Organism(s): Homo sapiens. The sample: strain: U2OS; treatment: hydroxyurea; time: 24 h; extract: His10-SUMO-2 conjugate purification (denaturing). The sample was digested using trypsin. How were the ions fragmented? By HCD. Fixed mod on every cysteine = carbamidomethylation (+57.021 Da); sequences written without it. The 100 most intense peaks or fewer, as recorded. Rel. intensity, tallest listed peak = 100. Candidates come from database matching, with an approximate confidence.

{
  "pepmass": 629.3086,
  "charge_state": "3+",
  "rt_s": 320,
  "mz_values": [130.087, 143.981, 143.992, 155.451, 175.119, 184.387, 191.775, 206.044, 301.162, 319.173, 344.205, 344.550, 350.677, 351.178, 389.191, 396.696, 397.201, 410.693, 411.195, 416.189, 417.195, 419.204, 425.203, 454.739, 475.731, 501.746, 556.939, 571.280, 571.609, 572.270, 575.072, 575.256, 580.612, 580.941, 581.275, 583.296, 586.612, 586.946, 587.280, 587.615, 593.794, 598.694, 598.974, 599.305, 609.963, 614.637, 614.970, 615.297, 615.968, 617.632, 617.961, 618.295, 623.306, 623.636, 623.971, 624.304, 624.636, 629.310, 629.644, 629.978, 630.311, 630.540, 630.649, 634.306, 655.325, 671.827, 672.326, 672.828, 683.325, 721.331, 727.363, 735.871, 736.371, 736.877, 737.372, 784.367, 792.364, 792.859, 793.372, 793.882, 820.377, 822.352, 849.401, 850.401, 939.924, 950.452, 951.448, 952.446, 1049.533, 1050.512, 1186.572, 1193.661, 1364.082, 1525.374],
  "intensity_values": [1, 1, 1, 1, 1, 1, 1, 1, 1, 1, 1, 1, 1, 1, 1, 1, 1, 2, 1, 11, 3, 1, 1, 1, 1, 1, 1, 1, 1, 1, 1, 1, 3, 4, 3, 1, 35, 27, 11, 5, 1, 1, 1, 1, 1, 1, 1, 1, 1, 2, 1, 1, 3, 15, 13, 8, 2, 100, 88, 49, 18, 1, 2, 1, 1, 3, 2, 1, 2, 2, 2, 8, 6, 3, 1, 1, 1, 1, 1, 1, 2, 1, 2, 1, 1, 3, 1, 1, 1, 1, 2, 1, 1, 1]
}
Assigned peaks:
y5	634.306
y6 +S	721.331
y7 +Q	849.401
y7^2	425.203
y8 +T	950.452
y8^2	475.731
y9 +V	1049.533
y10 +H	1186.572
y10^2	593.794
y12^2 +QR	735.871
y13^2 +D	793.372
b3 +SGR	301.162
b4 +D	416.189
b6^2 +QR	350.677
b7^2 +H	419.204
b10^2 +VTQ	583.296
b12^2 +SG	655.325
b14^2 +CN	792.364
y1-NH3	130.087
y12-NH3^2	727.363
y13-H2O^2	784.367
b6-NH3	683.325
b7-NH3	820.377
b7-NH3^2	410.693
prec-H2O^3	623.306
prec-NH3^3	623.636
prec^3	629.310
b6^2+i	351.178
b7-NH3^2+i	411.195
b4+i	417.195
prec-NH3^3+i	623.971
prec-NH3^3+2i	624.304
prec-NH3^3+3i	624.636
prec^3+i	629.644
prec^3+2i	629.978
prec^3+3i	630.311
y12^2+i	736.371
y12^2+2i	736.877
y12^2+3i	737.372
b14^2+i	792.859
y7+i	850.401
y8+i	951.448
y8+2i	952.446
Peptide matches:
  SGRDQRHVTQSGCNRK: 0.99
Precursor error: -2.4 ppm; Bond coverage: 10 of 15; From protein: Zinc finger E-box-binding homeobox 1 (ZEB1, P37275); Protein positions: 224-239; Order not fixed by the main ion series: S1-R3, Q5-R6, C13-N14, R15-K16